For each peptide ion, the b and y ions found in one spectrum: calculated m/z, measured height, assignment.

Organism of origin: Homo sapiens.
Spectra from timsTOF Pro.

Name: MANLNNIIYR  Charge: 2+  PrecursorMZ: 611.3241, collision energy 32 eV
-----
[792.436, 100] = y6
[317.128, 82] = b3
[678.393, 78] = y5
[338.182, 61] = y2
[451.266, 56] = y3
[658.298, 54] = b6
[430.212, 44] = b4
[771.382, 41] = b7
[1019.563, 39] = y8
[564.350, 26] = y4
[1090.600, 23] = y9
[544.255, 21] = b5
[905.520, 14] = y7
-----

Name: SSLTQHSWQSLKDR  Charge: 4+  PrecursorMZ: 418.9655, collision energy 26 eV
-----
[578.797, 100] = y9 2+
[618.357, 82] = y5
[418.241, 77] = y3
[746.416, 75] = y6
[531.325, 44] = y4
[290.146, 43] = y2
[309.682, 40] = y5 2+
[510.267, 40] = y8 2+
[466.751, 38] = y7 2+
[1019.527, 36] = y8
[932.495, 31] = y7
[373.711, 28] = y6 2+
[693.350, 27] = y11 2+
[642.826, 26] = y10 2+
[389.203, 22] = b4
[528.249, 21] = b9 2+
[654.321, 20] = b6
[741.353, 20] = b7
[1156.586, 16] = y9
[692.354, 11] = b12 2+
-----

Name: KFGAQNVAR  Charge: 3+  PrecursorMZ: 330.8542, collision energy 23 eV
-----
[333.192, 100] = b3
[246.156, 94] = y2
[345.224, 58] = y3
[532.288, 56] = b5
[459.267, 25] = y4
-----

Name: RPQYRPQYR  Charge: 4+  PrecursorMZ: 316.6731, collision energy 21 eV
-----
[282.150, 100] = y4 2+
[441.733, 82] = y6 2+
[360.201, 66] = y5 2+
[545.283, 59] = b4
[254.161, 54] = b2
[466.241, 52] = y3
[563.294, 50] = y4
-----

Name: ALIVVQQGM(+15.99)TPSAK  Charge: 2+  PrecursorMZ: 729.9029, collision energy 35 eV
-----
[397.281, 100] = b4
[1062.525, 95] = y10
[835.398, 75] = y8
[963.456, 73] = y9
[496.349, 66] = b5
[707.339, 60] = y7
[503.282, 57] = y5
[402.235, 54] = y4
[624.408, 50] = b6
[298.213, 44] = b3
[650.318, 42] = y6
[752.466, 21] = b7
[1161.593, 20] = y11
[1057.571, 5] = b10
-----

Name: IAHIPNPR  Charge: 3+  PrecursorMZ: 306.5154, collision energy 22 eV
-----
[483.267, 100] = y4
[272.172, 50] = y2
[386.215, 50] = y3
[435.271, 46] = b4
[596.352, 44] = y5
[322.187, 44] = b3
[733.410, 35] = y6
[532.324, 32] = b5
-----

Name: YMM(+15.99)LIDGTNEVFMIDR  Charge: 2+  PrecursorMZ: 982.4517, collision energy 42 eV
-----
[555.231, 100] = b4
[290.146, 66] = y2
[780.407, 53] = y6
[1124.541, 46] = y9
[442.146, 43] = b3
[681.339, 43] = y5
[1409.673, 41] = y12
[1023.493, 40] = y8
[1181.562, 40] = y10
[668.315, 39] = b5
[534.270, 34] = y4
[909.450, 30] = y7
[403.230, 30] = y3
[295.111, 28] = b2
[1296.589, 25] = y11
[840.363, 16] = b7
[783.342, 13] = b6
-----

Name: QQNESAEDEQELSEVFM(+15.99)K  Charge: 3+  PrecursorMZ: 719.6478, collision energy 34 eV
-----
[756.360, 100] = y6
[628.297, 86] = y10 2+
[893.888, 73] = y15 2+
[1126.545, 72] = y9
[441.217, 70] = y3
[869.444, 64] = y7
[540.285, 45] = y4
[500.210, 40] = b4
[669.328, 39] = y5
[658.279, 36] = b6
[750.332, 35] = y12 2+
[998.486, 35] = y8
[371.167, 34] = b3
[787.322, 34] = b7
[294.148, 33] = y2
[902.349, 31] = b8
[587.242, 29] = b5
[1288.492, 25] = b11
[1031.391, 18] = b9
[1159.450, 17] = b10
[257.124, 4] = b2
-----